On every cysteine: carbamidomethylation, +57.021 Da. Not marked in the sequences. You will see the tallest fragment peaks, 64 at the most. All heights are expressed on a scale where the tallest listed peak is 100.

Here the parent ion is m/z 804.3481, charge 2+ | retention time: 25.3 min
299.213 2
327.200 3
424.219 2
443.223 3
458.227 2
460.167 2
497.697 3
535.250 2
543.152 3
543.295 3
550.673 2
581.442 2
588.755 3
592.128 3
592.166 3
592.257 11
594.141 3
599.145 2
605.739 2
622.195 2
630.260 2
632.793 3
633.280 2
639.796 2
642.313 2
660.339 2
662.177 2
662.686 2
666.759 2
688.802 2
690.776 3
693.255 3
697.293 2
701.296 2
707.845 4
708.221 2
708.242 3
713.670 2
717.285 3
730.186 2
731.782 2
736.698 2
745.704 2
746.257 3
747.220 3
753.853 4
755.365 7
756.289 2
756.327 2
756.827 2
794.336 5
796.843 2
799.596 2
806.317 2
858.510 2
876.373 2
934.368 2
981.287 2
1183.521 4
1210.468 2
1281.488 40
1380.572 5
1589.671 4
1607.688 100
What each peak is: 299.213 (a3) | 327.200 (b3) | 592.257 (y10-H3PO4 2+) | 690.776 (y11 2+) | 717.285 (b12 2+) | 755.365 (parent-H3PO4 2+) | 876.373 (b8) | 1183.521 (y10-H3PO4) | 1281.488 (y10) | 1380.572 (y11)
Rank 1: NLVPGES(ph)VY(ph)GEKR [0.90]
Molecular formula: C63H104N18O27P2; Explained intensity: 26%; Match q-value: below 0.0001; From protein: rRNA 2'-O-methyltransferase fibrillarin (FBL, P22087); Residues: 110-122; Precursor neutral mass: 1606.682 Da; Residues whose order the peaks leave open: N1-L2, P4-V8, Y9-K12

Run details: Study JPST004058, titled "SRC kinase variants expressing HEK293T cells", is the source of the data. The sample originates from Homo sapiens. Recorded for this sample: strain: HEK293T; material: cell lysate; extract: TiO2 phosphopeptide enrichment. The sample was digested using trypsin.